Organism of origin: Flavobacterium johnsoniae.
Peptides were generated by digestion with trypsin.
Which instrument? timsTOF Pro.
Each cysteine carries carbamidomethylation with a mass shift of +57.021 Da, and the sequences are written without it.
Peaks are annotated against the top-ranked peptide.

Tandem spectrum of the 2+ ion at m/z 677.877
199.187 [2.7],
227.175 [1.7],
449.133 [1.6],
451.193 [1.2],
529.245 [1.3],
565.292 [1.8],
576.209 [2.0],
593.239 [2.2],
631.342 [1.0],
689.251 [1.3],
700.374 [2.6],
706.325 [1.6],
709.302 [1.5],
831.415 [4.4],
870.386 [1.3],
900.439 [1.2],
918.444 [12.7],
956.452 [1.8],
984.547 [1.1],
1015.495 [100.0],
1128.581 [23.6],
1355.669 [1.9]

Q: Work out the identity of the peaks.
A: y5+ = 700.374, y6+ = 831.415, y7+ = 918.444, y8+ = 1015.495, y9+ = 1128.581, b2+ = 227.175, y7-H2O+ = 900.439, int(PSMYN) = 593.239, int(PSMYNL) = 706.325

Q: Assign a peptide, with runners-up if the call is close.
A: LILPSMYNLYK (0.99)